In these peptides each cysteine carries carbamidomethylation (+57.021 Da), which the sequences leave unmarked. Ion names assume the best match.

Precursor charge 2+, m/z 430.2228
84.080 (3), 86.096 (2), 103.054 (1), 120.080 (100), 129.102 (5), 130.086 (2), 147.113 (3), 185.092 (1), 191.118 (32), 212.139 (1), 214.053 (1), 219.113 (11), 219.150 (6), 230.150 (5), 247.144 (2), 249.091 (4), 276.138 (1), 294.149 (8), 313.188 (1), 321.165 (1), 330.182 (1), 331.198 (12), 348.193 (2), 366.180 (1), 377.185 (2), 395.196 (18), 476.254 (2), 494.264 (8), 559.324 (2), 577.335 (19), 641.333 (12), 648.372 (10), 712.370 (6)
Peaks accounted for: 147.11 -> y1; 294.15 -> y2; 395.20 -> y3; 494.26 -> y4; 641.33 -> y5; 712.37 -> y6; 219.11 -> b2; 366.18 -> b3; 129.10 -> y1-H2O; 130.09 -> y1-NH3; 230.15 -> y2-CH4SO; 276.14 -> y2-H2O; 331.20 -> y3-CH4SO; 377.19 -> y3-H2O; 476.25 -> y4-H2O; 577.34 -> y5-CH4SO; 648.37 -> y6-CH4SO; 191.12 -> a2; 219.15 -> internal-FV-CO; 247.14 -> internal-FV; 249.09 -> internal-TM[Oxidation]; 330.18 -> internal-FVT-H2O; 348.19 -> internal-FVT; 84.08 -> K-NH3 immonium; 120.08 -> F immonium
Putative peptide: FAFVTM[Oxidation]K (high, 99%)
Mods: oxidation on M6; Molecular formula: C41H62N8O10S; Theoretical neutral mass: 858.4310 Da; Mass error: +0.1 ppm; Matched intensity: 96%; Bond coverage: 6 of 6; Order taken from the database: none

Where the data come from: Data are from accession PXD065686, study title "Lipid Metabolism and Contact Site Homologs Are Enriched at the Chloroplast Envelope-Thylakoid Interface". This one is from Lathyrus oleraceus. Sample details: material: chloroplast membrane fraction; extract: sucrose gradient membrane fraction, in-gel tryptic digest. The protein sample was treated with trypsin for digestion. Mass spectrometer used: Orbitrap Eclipse.